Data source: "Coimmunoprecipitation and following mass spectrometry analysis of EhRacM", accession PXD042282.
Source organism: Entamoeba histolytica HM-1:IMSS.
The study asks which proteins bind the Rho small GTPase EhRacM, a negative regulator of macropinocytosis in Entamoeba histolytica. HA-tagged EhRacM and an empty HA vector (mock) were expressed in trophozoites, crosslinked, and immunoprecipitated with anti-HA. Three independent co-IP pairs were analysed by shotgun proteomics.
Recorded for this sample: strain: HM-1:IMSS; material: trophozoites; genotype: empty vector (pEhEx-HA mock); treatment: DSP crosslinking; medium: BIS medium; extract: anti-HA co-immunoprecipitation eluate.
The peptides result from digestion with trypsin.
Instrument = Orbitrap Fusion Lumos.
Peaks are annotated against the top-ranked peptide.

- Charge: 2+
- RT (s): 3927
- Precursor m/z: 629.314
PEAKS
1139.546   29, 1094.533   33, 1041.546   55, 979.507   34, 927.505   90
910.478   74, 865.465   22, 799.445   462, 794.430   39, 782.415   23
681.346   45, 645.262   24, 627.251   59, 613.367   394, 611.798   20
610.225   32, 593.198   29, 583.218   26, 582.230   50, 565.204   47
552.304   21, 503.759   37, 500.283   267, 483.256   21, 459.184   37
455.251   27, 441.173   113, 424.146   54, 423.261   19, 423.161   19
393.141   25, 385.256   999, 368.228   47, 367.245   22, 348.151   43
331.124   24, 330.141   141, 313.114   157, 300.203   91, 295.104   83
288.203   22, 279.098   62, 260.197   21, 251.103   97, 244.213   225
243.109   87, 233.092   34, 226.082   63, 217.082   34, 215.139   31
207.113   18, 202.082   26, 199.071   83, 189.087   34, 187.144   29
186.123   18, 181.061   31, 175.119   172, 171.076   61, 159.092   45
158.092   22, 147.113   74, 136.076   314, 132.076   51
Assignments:
ion	m/z
y1-NH3	158.092
imm(W)	159.092
y1	175.119
a2	189.087
b2-H2O	199.071
internal-SN	202.082
b2	217.082
internal-NQ	243.109
y2	288.203
b3-H2O	313.114
internal-SNQ	330.141
b3	331.124
y3-H2O	367.245
y3-NH3	368.228
y3	385.256
b4-H2O	441.173
y7-H2O++	455.251
b4	459.184
y4-NH3	483.256
y4	500.283
y5	613.367
b5-H2O	627.251
b5	645.262
y6-NH3	782.415
y6	799.445
y7-NH3	910.478
y7	927.505
y8	1041.546
Leading candidate: ESNQWLDPLR
Assignment confidence: confident
Competing matches: -
Modified residues: none; Elemental formula: C55H84N16O18; Cleavages seen: 8 of 9; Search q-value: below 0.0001; Measured neutral mass: 1256.613 Da